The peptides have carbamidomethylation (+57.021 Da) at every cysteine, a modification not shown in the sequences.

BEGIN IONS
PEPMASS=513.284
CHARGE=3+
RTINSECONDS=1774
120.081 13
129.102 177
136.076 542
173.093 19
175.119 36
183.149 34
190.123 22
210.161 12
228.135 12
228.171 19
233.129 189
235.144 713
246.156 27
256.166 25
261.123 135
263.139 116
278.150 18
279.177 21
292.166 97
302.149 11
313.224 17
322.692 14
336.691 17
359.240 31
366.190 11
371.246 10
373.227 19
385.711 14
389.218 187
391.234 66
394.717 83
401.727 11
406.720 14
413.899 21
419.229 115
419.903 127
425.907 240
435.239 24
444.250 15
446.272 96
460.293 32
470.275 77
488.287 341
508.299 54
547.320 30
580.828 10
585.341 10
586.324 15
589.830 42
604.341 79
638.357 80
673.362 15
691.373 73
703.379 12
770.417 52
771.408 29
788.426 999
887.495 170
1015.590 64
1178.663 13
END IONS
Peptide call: YVPYKVPSGTSLAR (prob. 0.99)
Modifications: none
Formula: C71H112N18O20
Calculated mass: 1536.8300 Da
Share of listed intensity explained: 83%
Observed mass: 1536.830 Da
Order taken from the database: Y1-V2
Assignments:
y1: 175.12
y2: 246.16
y3: 359.24
y4: 446.27
y5: 547.32
y6: 604.34
y7: 691.37
y8: 788.43
y8^2: 394.72
y9: 887.50
y9^2: 444.25
y10: 1015.59
y10^2: 508.30
y11: 1178.66
y11^2: 589.83
y12^2: 638.36
y12^3: 425.91
b2: 263.14
y7-H2O: 673.36
y8-H2O: 770.42
y8-H2O^2: 385.71
y11-H2O^2: 580.83
a2: 235.14
internal KV: 228.17
internal PY-CO: 233.13
internal PY: 261.12
internal YK: 292.17
internal PYK: 389.22
internal YKV: 391.23
internal VPYK: 488.29
internal PYKVP: 585.34
Y immonium: 136.08

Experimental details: The sample: run type: standard. Fragmentation used: HCD. These are synthetic peptides, not a digest.